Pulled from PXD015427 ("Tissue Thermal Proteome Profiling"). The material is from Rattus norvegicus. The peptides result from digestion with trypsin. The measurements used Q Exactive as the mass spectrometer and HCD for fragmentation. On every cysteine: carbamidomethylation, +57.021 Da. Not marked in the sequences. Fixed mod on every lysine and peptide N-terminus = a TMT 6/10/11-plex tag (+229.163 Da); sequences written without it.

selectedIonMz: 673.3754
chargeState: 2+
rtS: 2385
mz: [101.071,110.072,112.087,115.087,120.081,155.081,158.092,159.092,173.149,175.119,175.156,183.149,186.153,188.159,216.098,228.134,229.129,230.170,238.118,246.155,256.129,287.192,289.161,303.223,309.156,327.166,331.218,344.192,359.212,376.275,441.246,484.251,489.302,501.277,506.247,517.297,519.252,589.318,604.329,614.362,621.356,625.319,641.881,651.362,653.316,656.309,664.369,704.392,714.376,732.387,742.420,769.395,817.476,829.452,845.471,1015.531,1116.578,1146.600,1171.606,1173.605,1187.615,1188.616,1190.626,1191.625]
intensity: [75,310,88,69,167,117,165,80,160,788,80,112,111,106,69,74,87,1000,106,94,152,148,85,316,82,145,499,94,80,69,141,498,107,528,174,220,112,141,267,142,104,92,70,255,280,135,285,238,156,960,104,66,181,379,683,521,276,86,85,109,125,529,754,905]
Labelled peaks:
- 175.119: y1
- 246.155: y2
- 501.277: y5
- 614.362: y6
- 742.420: y7
- 829.452: y8
- 1015.531: y9
- 331.218: b1
- 517.297: b2
- 604.329: b3
- 732.387: b4
- 845.471: b5
- 158.092: y1-NH3
- 229.129: y2-NH3
- 484.251: y5-NH3
- 714.376: b4-H2O
- 303.223: a1
- 489.302: a2
- 704.392: a4
- 817.476: a5
- 664.369: precursor-H2O++
- 155.081: internal-PG
- 216.098: internal-SQ
- 238.118: internal-PGT-H2O
- 256.129: internal-PGT
- 327.166: internal-PGTA
- 101.071: immonium Q
- 112.087: immonium R-NH3
- 159.092: immonium W
- 230.170: cleaved tag
ID: TWSQLPGTAR, confident
PTMs: only the fixed ones; Precursor error: +0.7 ppm; Source protein: Aldehyde dehydrogenase family 16 member A1 (Aldh16a1, Q3T1L0); Residues: 92-101; Precursor neutral mass: 1344.736 Da; Order not fixed by the main ion series: P6-T8